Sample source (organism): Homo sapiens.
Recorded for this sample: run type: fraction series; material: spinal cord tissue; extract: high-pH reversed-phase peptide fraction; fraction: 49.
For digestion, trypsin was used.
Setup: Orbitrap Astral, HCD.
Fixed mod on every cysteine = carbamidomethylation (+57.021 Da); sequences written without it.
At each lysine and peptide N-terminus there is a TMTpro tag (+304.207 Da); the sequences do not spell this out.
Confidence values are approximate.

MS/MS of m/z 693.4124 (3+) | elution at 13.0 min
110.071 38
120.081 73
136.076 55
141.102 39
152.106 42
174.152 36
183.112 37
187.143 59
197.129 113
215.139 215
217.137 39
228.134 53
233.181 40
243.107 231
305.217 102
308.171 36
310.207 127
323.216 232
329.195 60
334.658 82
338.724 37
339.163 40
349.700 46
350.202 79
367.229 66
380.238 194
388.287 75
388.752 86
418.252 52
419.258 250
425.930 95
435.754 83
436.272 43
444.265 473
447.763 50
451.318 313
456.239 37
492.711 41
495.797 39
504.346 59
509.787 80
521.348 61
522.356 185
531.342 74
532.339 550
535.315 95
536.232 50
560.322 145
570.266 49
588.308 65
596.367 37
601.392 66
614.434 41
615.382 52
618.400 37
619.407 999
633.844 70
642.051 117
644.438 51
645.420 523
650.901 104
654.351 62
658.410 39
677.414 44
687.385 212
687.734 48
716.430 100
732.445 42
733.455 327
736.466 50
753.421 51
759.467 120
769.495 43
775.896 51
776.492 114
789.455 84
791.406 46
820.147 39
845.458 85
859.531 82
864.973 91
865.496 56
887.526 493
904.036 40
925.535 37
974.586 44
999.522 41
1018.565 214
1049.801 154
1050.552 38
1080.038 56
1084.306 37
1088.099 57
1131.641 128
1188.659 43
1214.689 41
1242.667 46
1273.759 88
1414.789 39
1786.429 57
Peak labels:
451.318,y1
522.356,y2
619.407,y3
310.207,y3^2
733.455,y4
367.229,y4^2
419.258,b1
532.339,b2
645.420,b3
759.467,b4
887.526,b5
1018.565,b6
1131.641,b7
716.430,y4-17
1214.689,b8-18
504.346,a2
859.531,a5
687.734,precursor-17^3
187.143,int(LT-28)
197.129,int(LT-18)
215.139,int(LT)
228.134,int(IN)
243.107,int(NQ)
Rank 1: NLINQMLTINPAK - very strong
Modifications: only the fixed ones
Calculated mass: 2077.2215 Da
Mass error: -2.9 ppm
Bonds covered: 11 of 12
Precursor neutral mass: 2077.215 Da
Stretches of unproven order: T8-I9